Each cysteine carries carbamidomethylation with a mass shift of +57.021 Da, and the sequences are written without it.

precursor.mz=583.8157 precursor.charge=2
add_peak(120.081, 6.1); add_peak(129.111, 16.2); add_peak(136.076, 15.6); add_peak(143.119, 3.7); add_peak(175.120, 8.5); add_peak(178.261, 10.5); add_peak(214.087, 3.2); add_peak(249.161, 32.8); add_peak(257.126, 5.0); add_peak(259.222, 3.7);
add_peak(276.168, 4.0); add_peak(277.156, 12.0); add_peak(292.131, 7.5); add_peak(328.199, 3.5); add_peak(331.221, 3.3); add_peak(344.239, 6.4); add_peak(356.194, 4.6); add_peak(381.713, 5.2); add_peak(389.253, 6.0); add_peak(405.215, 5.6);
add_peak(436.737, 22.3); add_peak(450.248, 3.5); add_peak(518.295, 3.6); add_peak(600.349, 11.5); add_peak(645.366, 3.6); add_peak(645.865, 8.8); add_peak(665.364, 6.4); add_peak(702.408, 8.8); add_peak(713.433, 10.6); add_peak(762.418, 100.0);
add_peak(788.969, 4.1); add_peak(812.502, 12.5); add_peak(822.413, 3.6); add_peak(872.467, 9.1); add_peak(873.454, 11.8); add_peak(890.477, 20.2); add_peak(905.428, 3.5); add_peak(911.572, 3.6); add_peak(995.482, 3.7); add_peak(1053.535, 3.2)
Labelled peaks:
175.12	y1
276.17	y2
389.25	y3
518.30	y4
665.36	y5
762.42	y6
381.71	y6²⁺
890.48	y7
1053.54	y8
277.16	b2
405.22	b3
872.47	y7-H2O
436.74	y7-H2O²⁺
873.45	b7-H2O
249.16	a2
292.13	int. YQ
120.08	imm. F
136.08	imm. Y
Proposed sequence: LYQPFELTR (prob. 99%)
Formula: C55H83N13O15
Precursor error: +3.2 ppm
Explained intensity: 67%
Backbone bonds with an ion: 8 of 8
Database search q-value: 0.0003
Taxon: Rhizobium etli
Precursor neutral mass: 1165.617 Da
Likely co-fragmented peptide: GGAAVVLGALSPR (2+, m/z 584.35): b4 257.13, b5 356.19, y6 600.35, y7 713.43, y8 812.50, y9 911.57

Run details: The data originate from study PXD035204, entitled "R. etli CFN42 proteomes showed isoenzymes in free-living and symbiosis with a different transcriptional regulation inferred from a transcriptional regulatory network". The biological source of the sample is Rhizobium etli CFN 42. Experimental condition: strain: CFN42; material: bacteroids from root nodules; setting: symbiosis with Phaseolus vulgaris; time: 18 days post-inoculation. Cleaved with trypsin. Instrument and fragmentation method: LTQ, HCD.